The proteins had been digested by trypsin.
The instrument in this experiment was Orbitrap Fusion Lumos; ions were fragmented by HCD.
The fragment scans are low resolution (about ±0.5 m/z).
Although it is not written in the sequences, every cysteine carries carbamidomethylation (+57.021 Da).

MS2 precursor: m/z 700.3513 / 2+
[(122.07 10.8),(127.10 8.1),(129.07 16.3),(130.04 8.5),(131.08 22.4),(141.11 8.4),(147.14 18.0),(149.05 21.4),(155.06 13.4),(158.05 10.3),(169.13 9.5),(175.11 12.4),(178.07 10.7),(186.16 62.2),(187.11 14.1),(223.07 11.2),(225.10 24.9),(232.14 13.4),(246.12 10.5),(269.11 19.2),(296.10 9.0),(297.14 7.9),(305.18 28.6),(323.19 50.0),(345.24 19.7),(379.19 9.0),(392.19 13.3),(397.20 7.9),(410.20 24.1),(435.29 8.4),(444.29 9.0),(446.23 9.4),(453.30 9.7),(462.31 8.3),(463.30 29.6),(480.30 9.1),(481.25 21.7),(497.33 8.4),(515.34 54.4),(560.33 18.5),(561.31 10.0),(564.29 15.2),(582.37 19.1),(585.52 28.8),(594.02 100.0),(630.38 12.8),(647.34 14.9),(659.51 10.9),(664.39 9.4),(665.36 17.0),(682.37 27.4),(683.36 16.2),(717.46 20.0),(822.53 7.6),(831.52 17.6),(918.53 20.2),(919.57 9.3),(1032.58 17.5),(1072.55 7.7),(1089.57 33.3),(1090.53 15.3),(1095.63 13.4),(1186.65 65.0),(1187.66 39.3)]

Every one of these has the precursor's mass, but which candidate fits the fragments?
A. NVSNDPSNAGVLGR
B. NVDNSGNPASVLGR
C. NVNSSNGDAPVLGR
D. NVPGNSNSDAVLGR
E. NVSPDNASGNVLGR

Selected: D, NVPGNSNSDAVLGR.

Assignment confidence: 99%
Ion assignments: 594.02 y(12)^2 | 1186.65 y(12) | 186.16 a(2) | 515.34 y(5) | 1187.66 y(12)+i | 1089.57 y(11) | 918.53 y(9) | 717.46 y(7) | 345.24 y(3) | 831.52 y(8) | 1032.58 y(10) | 665.36 b(7)-H2O | 1090.53 y(11)+i | 232.14 y(2) | 630.38 y(6) | 175.11 y(1) | 919.57 y(9)+i | 444.29 y(4) | 497.33 y(5)-H2O | 1072.55 y(11)-NH3